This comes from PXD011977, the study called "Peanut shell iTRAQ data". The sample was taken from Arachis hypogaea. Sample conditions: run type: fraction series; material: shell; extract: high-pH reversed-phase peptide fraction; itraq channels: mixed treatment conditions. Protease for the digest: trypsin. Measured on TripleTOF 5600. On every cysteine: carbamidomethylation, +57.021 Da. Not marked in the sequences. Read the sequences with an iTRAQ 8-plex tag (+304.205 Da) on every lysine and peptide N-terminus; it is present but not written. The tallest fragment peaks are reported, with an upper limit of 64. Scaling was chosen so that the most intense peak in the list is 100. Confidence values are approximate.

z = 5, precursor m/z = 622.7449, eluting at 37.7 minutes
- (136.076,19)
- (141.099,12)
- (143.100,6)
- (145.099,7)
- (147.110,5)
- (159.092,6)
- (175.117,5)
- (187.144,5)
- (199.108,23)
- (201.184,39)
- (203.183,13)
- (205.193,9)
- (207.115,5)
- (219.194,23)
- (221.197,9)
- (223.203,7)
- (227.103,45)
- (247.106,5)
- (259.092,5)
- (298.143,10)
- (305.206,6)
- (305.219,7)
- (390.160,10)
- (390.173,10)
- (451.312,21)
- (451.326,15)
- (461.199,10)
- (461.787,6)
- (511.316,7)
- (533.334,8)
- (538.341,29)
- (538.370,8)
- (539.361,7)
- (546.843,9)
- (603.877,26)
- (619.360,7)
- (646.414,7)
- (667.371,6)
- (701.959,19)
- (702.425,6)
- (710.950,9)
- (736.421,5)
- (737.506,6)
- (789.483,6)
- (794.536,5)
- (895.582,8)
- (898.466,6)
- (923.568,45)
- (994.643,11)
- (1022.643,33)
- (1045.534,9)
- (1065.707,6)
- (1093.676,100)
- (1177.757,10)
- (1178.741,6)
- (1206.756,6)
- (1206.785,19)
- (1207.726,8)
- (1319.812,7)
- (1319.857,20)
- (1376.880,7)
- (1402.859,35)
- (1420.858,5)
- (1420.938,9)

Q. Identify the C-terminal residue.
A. Lysine (K)

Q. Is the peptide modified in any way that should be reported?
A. Modifications to report: none.

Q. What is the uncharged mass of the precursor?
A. First m/z − 1.00728, then × 5: 3108.688 Da.

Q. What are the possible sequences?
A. KGEVALLTIAPEYAFGSSESK 0.99

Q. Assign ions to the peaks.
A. immonium Y at 136.076, internal PE-CO at 199.108, internal PE at 227.103, internal PEY at 390.160, y1 at 451.312, internal APEY at 461.199, y2 at 538.341, b6^2 at 603.877, precursor-NH3^5 at 619.360, b8-H2O^2 at 701.959, b8-NH3^2 at 702.425, b8^2 at 710.950, y4-H2O at 736.421, b1 at 737.506, b2 at 794.536, a3 at 895.582, y6 at 898.466, b3 at 923.568, a4 at 994.643, b4 at 1022.643, y7 at 1045.534, b5 at 1093.676, b6 at 1206.756, b7 at 1319.857, b8-H2O at 1402.859, b8 at 1420.858

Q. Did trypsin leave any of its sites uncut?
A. 1 skipped, after K1.